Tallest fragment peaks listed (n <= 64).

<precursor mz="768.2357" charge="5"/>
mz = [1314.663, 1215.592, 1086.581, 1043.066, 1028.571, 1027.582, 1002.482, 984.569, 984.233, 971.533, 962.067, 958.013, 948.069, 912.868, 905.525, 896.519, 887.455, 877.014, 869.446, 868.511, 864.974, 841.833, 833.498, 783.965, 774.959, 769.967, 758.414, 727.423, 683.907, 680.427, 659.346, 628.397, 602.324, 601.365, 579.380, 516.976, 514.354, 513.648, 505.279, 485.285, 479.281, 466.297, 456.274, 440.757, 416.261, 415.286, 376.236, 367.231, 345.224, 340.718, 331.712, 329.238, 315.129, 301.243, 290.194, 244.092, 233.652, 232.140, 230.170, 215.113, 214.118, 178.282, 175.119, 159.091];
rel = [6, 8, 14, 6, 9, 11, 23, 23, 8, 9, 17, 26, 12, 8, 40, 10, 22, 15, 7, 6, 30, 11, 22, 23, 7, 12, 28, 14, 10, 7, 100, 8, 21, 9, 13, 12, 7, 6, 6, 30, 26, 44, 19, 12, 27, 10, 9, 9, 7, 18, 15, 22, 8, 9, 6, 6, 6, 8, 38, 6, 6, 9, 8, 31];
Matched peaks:
y7	659.346
b2	466.297
b13^2+	905.525
tag ion	230.170
Imm-W	159.091
y15^2+	864.974
b9^3+	485.285
y8	758.414
y4	416.261
y16^2+	958.013
b21^3+ isotope	984.569
b10^2+	783.965
y10	1002.482
y9	887.455
b1	329.238
b11^2+	833.498
y6	602.324
b8^3+	456.274
b4^2+	340.718
b14^2+	962.067
b12^2+	877.014
b4-H2O^2+	331.712
b9^2+	727.423
y19^2+	1086.581
b3	579.380
b6^2+	440.757
b17^3+	841.833
b13-H2O^2+	896.519
int(GK(+229.16))	415.286
b8^2+	683.907
int(WGK(+229.16))	601.365
a1	301.243
b5^2+	376.236
b5-H2O^2+	367.231
y12	1215.592
int(GGEA)	315.129
int(GK(+229.16)VN)	628.397
y2	232.140
b19^3+	912.868
y1	175.119
b21^3+	984.233
y9-H2O	869.446
y3	345.224
b4	680.427
b10-H2O^2+	774.959
int(GK(+229.16)V)	514.354
y18^2+	1043.066
b7^2+	505.279
int(VN)	214.118
b3^2+	290.194
y2-NH3	215.113
int(GGE)	244.092
b2^2+	233.652
y13	1314.663
Leading candidate: (+229.16)-VHLTAEEK(+229.16)SLVSGLWGK(+229.16)VNVDEVGGEALGR
Certainty: 0.99
Elemental formula: C162[13C]12H285N42[15N]3O51; Bonds covered: 27 of 29; Residues the ladder does not order: G16-K17, G25-E26

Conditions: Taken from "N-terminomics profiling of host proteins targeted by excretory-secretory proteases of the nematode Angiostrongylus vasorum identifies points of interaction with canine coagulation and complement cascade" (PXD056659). The study covers Canis lupus familiaris and Angiostrongylus vasorum. Digestion of the proteins employed trypsin. Run on Orbitrap Fusion Lumos, fragmented with HCD.